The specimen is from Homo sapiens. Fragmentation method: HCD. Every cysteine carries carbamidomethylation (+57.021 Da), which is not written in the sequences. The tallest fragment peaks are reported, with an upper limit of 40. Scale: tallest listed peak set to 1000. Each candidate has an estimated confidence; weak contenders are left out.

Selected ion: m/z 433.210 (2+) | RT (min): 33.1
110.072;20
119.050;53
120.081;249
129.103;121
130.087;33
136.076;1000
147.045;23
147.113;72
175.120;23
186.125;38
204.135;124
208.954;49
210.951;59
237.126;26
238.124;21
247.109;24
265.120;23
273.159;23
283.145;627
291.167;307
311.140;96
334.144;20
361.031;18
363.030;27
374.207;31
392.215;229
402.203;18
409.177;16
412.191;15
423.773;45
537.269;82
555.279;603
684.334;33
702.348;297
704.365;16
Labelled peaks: imm(F) (120.081), y1-H2O (129.103), y1-NH3 (130.087), imm(Y) (136.076), y1 (147.113), y2-H2O (186.125), y2 (204.135), internal YT-CO (237.126), internal YT-H2O (247.109), internal YT (265.120), y3-H2O (273.159), a2 (283.145), y3 (291.167), b2 (311.140), y4-H2O (374.207), y4 (392.215), internal YTSG (409.177), internal FYT (412.191), y5-H2O (537.269), y5 (555.279), y6-H2O (684.334), y6 (702.348)
First choice: YFYTSGK, probability 99%
PTMs: none
Chemical formula: C42H56N8O12
Explained intensity: 91%
Bond coverage: 6 of 6
Protein: C-C motif chemokine 5 (CCL5, P13501)
Neutral mass: 864.405 Da